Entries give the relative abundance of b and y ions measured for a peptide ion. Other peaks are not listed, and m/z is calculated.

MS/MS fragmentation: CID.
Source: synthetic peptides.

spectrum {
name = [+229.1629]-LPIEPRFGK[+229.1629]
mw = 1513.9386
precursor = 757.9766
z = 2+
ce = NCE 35
m/z	relative abundance	ion
343.254	40.0	b1+
376.276	5.0	y1+
417.263	13.0	y5++
433.297	2.0	y2+
440.307	2.0	b2+
553.391	5.0	b3+
570.342	1.0	b8++
580.366	7.0	y3+
586.853	30.0	y8++
682.434	50.0	b4+
736.467	9.0	y4+
833.519	86.0	y5+
935.588	2.0	b6+
962.562	2.0	y6+
1075.646	2.0	y7+
1139.677	2.0	b8+
1172.699	100.0	y8+
}

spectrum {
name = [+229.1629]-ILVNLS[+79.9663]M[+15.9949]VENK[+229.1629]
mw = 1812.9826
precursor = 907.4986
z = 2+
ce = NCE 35
m/z	relative abundance	ion
343.254	36.0	b1+
376.276	76.0	y1+
433.236	4.0	y5++
456.338	40.0	b2+
490.319	36.0	y2+
516.735	5.0	y6++
555.407	62.0	b3+
573.277	7.0	y7++
619.361	34.0	y3+
630.299	6.0	y8++
669.450	34.0	b4+
679.833	12.0	y9++
718.430	31.0	y4+
736.375	19.0	y10++
782.534	49.0	b5+
865.465	100.0	y5+
949.532	1.0	b6+
1032.463	13.0	y6+
1096.568	10.0	b7+
1145.547	10.0	y7+
1195.636	11.0	b8+
1259.590	22.0	y8+
1324.678	19.0	b9+
1358.659	12.0	y9+
1438.721	13.0	b10+
1471.743	19.0	y10+
}

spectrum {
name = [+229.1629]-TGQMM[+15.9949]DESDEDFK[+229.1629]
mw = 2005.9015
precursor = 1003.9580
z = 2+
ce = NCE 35
m/z	relative abundance	ion
331.218	3.0	b1+
376.276	11.0	y1+
516.298	8.0	b3+
523.344	100.0	y2+
607.275	1.0	y8++
638.371	12.0	y3+
647.338	6.0	b4+
767.414	52.0	y4+
794.374	5.0	b5+
838.853	1.0	y12++
882.441	6.0	y5+
909.401	33.0	b6+
969.473	14.0	y6+
1038.443	8.0	b7+
1098.515	45.0	y7+
1125.475	4.0	b8+
1213.542	8.0	y8+
1240.502	36.0	b9+
1360.578	4.0	y9+
1369.545	8.0	b10+
1484.572	58.0	b11+
1491.618	4.0	y10+
1631.640	8.0	b12+
1676.698	5.0	y12+
}

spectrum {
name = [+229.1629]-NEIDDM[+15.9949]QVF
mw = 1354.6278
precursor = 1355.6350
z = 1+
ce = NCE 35
m/z	relative abundance	ion
473.256	11.0	b2+
586.340	10.0	b3+
701.367	49.0	b4+
816.394	96.0	b5+
963.429	10.0	b6+
1091.488	38.0	b7+
1190.556	100.0	b8+
}

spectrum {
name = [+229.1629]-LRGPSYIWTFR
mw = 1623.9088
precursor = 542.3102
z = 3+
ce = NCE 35
m/z	relative abundance	ion
175.119	19.0	y1+
250.181	17.0	b2++
278.692	10.0	b3++
305.161	10.0	y4++
322.187	9.0	y2+
327.218	2.0	b4++
343.254	7.0	b1+
361.703	4.0	y5++
370.734	12.0	b5++
423.235	26.0	y3+
443.235	3.0	y6++
452.266	23.0	b6++
486.751	2.0	y7++
499.355	5.0	b2+
508.808	44.0	b7++
535.277	1.0	y8++
563.788	3.0	y9++
601.848	43.0	b8++
609.314	84.0	y4+
641.838	2.0	y10++
652.372	100.0	b9++
653.430	26.0	b4+
722.398	30.0	y5+
725.906	54.0	b10++
740.462	2.0	b5+
885.462	11.0	y6+
903.525	5.0	b6+
972.494	3.0	y7+
1016.609	6.0	b7+
1069.547	5.0	y8+
1126.568	5.0	y9+
1303.736	1.0	b9+
}

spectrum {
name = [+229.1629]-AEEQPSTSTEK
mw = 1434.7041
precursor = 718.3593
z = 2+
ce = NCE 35
m/z	relative abundance	ion
377.203	8.0	y3+
430.250	8.0	b2+
464.235	8.0	y4+
503.738	4.0	y9++
559.292	12.0	b3+
565.283	4.0	y5+
652.315	4.0	y6+
687.351	100.0	b4+
749.368	20.0	y7+
871.436	12.0	b6+
972.484	12.0	b7+
1006.469	8.0	y9+
1059.516	8.0	b8+
1289.606	12.0	b10+
}

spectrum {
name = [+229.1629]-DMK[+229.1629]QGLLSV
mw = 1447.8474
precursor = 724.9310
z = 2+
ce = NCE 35
m/z	relative abundance	ion
345.197	9.0	b1+
476.238	2.0	b2+
481.281	7.0	b4++
509.791	16.0	b5++
552.836	25.0	y8++
566.333	73.0	b6++
622.875	100.0	b7++
666.391	56.0	b8++
833.496	3.0	b3+
961.554	2.0	b4+
973.624	3.0	y7+
1018.576	1.0	b5+
1104.665	12.0	y8+
1131.660	3.0	b6+
}

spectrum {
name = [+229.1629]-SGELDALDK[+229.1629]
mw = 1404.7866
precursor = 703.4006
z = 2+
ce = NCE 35
m/z	relative abundance	ion
317.202	6.0	b1+
374.224	4.0	b2+
376.276	96.0	y1+
491.303	12.0	y2+
503.266	29.0	b3+
604.387	12.0	y3+
616.350	12.0	b4+
675.424	97.0	y4+
731.377	100.0	b5+
790.451	14.0	y5+
802.414	11.0	b6+
903.535	20.0	y6+
915.498	11.0	b7+
1030.525	97.0	b8+
1032.578	14.0	y7+
1089.599	10.0	y8+
}

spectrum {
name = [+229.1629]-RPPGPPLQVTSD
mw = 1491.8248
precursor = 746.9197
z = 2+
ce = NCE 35
m/z	relative abundance	ion
221.077	2.0	y2+
322.124	1.0	y3+
386.271	50.0	b1+
416.256	33.0	b6++
421.193	1.0	y4+
472.798	13.0	b7++
483.324	2.0	b2+
536.827	100.0	b8++
549.251	3.0	y5+
586.361	64.0	b9++
637.398	87.0	b4+
662.336	6.0	y6+
680.401	63.0	b11++
734.451	4.0	b5+
831.504	1.0	b6+
856.441	18.0	y8+
913.463	10.0	y9+
944.588	10.0	b7+
1010.515	3.0	y10+
1072.646	12.0	b8+
1107.568	51.0	y11+
1171.715	6.0	b9+
}

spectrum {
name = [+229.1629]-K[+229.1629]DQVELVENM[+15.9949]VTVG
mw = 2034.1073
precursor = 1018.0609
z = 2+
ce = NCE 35
m/z	relative abundance	ion
587.428	4.7	b1+
636.302	10.9	y6+
700.414	18.8	b8++
702.455	31.2	b2+
757.435	42.2	b9++
830.953	100.0	b10++
880.487	82.8	b11++
929.582	9.4	b4+
931.011	89.1	b12++
977.497	18.8	y9+
980.545	57.8	b13++
1058.625	17.2	b5+
1171.709	14.1	b6+
1270.777	34.4	b7+
1399.820	18.8	b8+
1513.863	4.7	b9+
1660.898	1.6	b10+
}

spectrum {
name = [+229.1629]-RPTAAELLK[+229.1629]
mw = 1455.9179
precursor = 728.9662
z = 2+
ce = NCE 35
m/z	relative abundance	ion
376.276	37.0	y1+
386.271	33.0	b1+
428.248	2.0	b6++
437.284	1.0	y6++
483.324	4.0	b2+
484.790	4.0	b7++
489.360	16.0	y2+
536.334	2.0	y8++
541.332	6.0	b8++
584.372	3.0	b3+
602.444	28.0	y3+
655.409	19.0	b4+
731.486	1.0	y4+
802.524	10.0	y5+
855.489	30.0	b6+
873.561	6.0	y6+
968.573	10.0	b7+
974.608	4.0	y7+
1071.661	100.0	y8+
1081.657	22.0	b8+
}